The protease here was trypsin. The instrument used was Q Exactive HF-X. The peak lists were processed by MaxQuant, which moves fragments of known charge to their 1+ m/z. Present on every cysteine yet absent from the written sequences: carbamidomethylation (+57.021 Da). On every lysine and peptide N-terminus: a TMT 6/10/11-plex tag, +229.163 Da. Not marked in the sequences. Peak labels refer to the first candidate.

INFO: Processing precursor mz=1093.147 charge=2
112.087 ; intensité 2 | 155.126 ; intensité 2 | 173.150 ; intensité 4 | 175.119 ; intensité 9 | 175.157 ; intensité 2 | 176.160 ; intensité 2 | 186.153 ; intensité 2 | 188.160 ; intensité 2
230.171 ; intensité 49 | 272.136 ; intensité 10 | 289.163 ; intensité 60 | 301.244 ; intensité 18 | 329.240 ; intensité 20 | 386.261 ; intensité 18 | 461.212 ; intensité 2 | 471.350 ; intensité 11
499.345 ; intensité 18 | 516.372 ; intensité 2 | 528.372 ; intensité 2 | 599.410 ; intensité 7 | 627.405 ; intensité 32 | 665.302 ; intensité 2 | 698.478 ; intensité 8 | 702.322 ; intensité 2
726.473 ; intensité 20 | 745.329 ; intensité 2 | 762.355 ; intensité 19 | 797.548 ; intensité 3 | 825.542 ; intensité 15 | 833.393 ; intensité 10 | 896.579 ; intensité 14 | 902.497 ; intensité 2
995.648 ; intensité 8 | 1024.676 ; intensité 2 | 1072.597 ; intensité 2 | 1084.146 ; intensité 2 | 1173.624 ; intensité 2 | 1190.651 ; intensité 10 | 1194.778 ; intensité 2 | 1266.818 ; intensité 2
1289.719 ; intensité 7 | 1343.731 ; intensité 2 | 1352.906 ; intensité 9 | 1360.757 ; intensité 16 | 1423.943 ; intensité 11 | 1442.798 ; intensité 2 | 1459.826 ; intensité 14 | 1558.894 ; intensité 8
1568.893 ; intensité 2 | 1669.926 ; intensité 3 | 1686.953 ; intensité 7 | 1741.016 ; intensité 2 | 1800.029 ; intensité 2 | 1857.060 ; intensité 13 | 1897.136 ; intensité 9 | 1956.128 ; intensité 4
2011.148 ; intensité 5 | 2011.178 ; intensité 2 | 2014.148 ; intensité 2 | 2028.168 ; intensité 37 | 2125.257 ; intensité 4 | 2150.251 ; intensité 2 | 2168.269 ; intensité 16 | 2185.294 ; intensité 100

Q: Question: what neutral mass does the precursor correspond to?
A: 2184.279 Da, calculated as (m/z − 1.00728) × 2.

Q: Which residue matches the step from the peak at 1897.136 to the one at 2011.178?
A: Between the peaks lies a gap of 114.042, matching asparagine (N), for which the residue mass is 114.043.

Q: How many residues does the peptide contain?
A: 17 residues in total.

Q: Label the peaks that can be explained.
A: 112.087 is immonium R-NH3, 175.119 is y1, 230.171 is tag ion, 272.136 is y2-NH3, 289.163 is y2, 301.244 is a1, 329.240 is b1, 386.261 is b2, 461.212 is y4, 471.350 is a3, 499.345 is b3, 528.372 is internal AVK, 599.410 is a4, 627.405 is b4, 665.302 is y6, 698.478 is a5, 726.473 is b5, 745.329 is y7-NH3, 762.355 is y7, 797.548 is a6, 825.542 is b6, 833.393 is y8, 896.579 is b7, 995.648 is b8, 1084.146 is p-H2O++, 1173.624 is y9-NH3, 1190.651 is y9, 1289.719 is y10, 1343.731 is y11-NH3, 1352.906 is b9, 1360.757 is y11, 1423.943 is b10, 1442.798 is y12-NH3, 1459.826 is y12, 1558.894 is y13, 1669.926 is y14-NH3, 1686.953 is y14, 1800.029 is y15, 1857.060 is y16, 1897.136 is b15, 2011.178 is b16, 2185.294 is p

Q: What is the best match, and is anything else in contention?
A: VGLQVVAVKAPGFGDNR [high, 99%]

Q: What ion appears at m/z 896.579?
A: m/z 896.579, ion b7, the first 7 residues (VGLQVVA), charge 1+.

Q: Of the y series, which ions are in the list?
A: y1, y2, y4, y6, y7, y8, y9, y10, y11, y12, y13, y14, y15 and y16.